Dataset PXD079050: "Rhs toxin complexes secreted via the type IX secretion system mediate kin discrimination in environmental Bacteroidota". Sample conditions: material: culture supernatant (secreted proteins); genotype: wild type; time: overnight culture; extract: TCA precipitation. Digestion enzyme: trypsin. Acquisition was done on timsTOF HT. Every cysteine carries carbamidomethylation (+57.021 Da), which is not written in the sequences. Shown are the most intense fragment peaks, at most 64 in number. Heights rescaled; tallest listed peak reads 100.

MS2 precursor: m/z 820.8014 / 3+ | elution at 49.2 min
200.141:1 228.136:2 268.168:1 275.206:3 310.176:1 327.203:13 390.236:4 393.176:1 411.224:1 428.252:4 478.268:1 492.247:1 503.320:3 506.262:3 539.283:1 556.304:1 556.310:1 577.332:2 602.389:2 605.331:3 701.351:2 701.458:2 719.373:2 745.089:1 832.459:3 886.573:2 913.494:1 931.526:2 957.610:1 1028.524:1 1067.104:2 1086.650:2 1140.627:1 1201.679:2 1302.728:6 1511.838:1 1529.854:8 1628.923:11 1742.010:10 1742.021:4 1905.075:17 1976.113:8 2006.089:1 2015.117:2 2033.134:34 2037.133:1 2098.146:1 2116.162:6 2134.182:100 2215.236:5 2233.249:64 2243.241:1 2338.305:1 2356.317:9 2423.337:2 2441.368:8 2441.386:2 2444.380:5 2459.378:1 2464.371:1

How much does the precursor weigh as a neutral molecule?
By the relation M = (m/z − 1.00728) × 3, M is 2459.382 Da.

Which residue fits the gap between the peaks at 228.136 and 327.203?
Gap 99.067: valine (V), residue mass 99.068.

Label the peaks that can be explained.
y2 +KK = 275.206, y3 +N(+0.98) = 390.236, y4 +L = 503.320, y5 +V = 602.389, y6 +V = 701.458, y8 +GK = 886.573, y9 +A = 957.610, y10 +E = 1086.650, y11 +D = 1201.679, y12 +T = 1302.728, y14 +NI = 1529.854, y15 +V = 1628.923, y16 +L = 1742.010, y17 +Y = 1905.075, y18 +A = 1976.113, y19 +G = 2033.134, y20 +T = 2134.182, y21 +V = 2233.249, y21 3+ = 745.089, b2 +NL = 228.136, b3 +V = 327.203, b4 +T = 428.252, b6 +GA = 556.310, b7 +Y = 719.373, b8 +L = 832.459, b9 +V = 931.526, y14-H2O = 1511.838, y19-H2O = 2015.117, y20-H2O = 2116.162, y21-H2O = 2215.236, b3-NH3 = 310.176, b4-NH3 = 411.224, b6-NH3 = 539.283, a2 = 200.141, internal-TGAY = 393.176

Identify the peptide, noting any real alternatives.
NLVTGAYLVNITDEAGKVVLN(+0.98)KK
Match confidence: 98%